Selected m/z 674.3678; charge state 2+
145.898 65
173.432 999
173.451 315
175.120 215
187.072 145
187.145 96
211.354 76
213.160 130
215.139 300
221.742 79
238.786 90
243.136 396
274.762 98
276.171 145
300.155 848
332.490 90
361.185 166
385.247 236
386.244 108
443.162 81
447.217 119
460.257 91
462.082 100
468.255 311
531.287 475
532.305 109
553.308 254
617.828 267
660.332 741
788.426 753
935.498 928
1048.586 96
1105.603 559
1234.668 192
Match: IEGLFKEAVGER, probability 99%
Molecular formula: C60H98N16O19; Calculated monoisotopic mass: 1346.7194 Da; Intensity explained: 69%; Backbone bonds with an ion: 10 of 11; Species: Clostridioides difficile; Order not fixed by the main ion series: G10-E11
Peak annotations:
935.498  y8+
300.155  b3+
788.426  y7+
660.332  y6+
1105.603  y10+
531.287  y5+
243.136  b2+
468.255  y8++
215.139  a2+
617.828  y11++
553.308  y10++
175.120  y1+
361.185  y3+
187.072  EG internal
276.171  FK internal
1048.586  y9+
460.257  y4+

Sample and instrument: The specimen is from Clostridioides difficile 630. Digestion enzyme: trypsin. Spectra were acquired by HCD fragmentation; the instrument was Orbitrap Fusion.